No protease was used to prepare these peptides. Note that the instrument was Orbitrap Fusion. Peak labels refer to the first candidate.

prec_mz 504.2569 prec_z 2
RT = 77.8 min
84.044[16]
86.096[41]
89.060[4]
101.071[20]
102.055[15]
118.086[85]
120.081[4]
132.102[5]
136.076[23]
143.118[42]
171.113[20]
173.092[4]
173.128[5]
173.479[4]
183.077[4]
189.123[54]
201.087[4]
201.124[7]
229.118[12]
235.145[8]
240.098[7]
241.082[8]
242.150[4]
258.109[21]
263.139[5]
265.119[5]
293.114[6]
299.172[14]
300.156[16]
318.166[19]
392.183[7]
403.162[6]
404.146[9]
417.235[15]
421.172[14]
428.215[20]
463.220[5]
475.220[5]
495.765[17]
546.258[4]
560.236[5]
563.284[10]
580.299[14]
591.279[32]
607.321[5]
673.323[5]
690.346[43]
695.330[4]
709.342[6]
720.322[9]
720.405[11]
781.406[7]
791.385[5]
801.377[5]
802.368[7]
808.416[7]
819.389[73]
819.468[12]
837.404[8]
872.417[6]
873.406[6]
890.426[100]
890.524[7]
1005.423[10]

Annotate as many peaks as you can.
y1 +V = 118.09; y2 +A = 189.12; y3 +E = 318.17; y4 +V = 417.24; y5 +Y = 580.30; y6 +E = 709.34; y7 +Q = 837.40; b2 +GL = 171.11; b3 +Q = 299.17; b4 +E = 428.22; b5 +Y = 591.28; b6 +V = 690.35; b7 +E = 819.39; b8 +A = 890.43; y3-H2O = 300.16; b6-NH3 = 673.32; b7-H2O = 801.38; b7-NH3 = 802.37; b8-H2O = 872.42; b8-NH3 = 873.41; a2 = 143.12; a5 = 563.28; int. EA-CO = 173.09; int. EA-H2O = 183.08; int. EA = 201.09; int. VE-CO = 201.12; int. VE = 229.12; int. YV-CO = 235.15; int. QE-H2O = 240.10; int. LQ = 242.15; int. QE = 258.11; int. YV = 263.14; int. EY-CO = 265.12; int. EY = 293.11; int. EYV = 392.18; int. QEY-H2O = 403.16; int. QEY = 421.17; int. YVEA = 463.22; imm(E-H2O) = 84.04; imm(L/I) = 86.10; imm(Q) = 101.07; imm(E) = 102.06; imm(Y) = 136.08

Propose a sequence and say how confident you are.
{"GLQEYVEAV": "99%"}

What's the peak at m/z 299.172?
m/z 299.172 is assigned as b3, that is, the first 3 residues (GLQ), charge 1+.

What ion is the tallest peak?
m/z 890.426 corresponds to b8, i.e. the first 8 residues (GLQEYVEA), charge 1+.